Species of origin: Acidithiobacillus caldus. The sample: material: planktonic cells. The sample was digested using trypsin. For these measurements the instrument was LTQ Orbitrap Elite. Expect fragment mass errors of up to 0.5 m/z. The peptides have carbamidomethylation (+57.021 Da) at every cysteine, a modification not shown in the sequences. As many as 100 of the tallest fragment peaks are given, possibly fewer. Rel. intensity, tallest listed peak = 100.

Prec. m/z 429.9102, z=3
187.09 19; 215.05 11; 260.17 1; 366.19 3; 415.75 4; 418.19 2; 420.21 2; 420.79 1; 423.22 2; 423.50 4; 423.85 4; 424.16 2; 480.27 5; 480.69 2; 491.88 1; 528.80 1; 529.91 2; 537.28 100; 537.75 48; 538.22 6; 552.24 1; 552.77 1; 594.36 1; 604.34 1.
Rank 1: TLNEVPGRFVR - very strong
Theoretical neutral mass: 1286.7095 Da
Matched intensity: 64%
Backbone bonds with an ion: 4 of 10
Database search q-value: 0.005
Neutral mass: 1286.709 Da
Peak identities:
  366.19 y6^2+
  415.75 y7^2+
  480.27 y8^2+
  537.28 y9^2+
  215.05 b2
  187.09 a2
  424.16 parent-H2O^3+